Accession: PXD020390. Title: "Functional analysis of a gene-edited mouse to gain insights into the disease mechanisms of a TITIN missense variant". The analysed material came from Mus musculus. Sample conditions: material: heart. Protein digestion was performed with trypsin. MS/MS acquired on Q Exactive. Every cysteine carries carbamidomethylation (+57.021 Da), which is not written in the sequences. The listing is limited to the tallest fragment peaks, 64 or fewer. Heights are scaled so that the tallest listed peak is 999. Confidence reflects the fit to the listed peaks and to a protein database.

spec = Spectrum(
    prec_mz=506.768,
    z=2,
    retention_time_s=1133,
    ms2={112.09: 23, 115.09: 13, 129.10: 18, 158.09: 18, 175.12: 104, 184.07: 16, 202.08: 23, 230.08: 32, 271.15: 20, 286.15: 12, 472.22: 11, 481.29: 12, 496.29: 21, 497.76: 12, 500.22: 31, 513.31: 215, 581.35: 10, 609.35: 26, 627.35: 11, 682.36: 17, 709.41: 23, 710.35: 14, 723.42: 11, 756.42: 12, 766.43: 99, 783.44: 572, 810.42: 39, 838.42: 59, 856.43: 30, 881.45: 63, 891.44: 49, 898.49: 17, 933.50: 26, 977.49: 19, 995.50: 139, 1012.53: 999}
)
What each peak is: 175.12 y1; 513.31 y4; 898.49 y8; 230.08 b2; 500.22 b5; 710.35 b7; 838.42 b8; 158.09 y1-NH3; 286.15 y2-NH3; 496.29 y4-NH3; 709.41 y6-NH3; 766.43 y7-NH3; 881.45 y8-NH3; 202.08 a2; 472.22 a5; 682.36 a7; 810.42 a8; 497.76 prec-H2O²⁺; 1012.53 prec; 271.15 internal GGR; 112.09 immonium R-NH3
Likeliest peptide: NDGGRPIQR
Confidence: 99%
Not ruled out: none close
Mods: none
Chemical formula: C40H69N17O14
Calculated monoisotopic mass: 1011.5210 Da
Share of listed intensity explained: 66%
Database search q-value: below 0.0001
Species: Mus musculus
Measured neutral mass: 1011.521 Da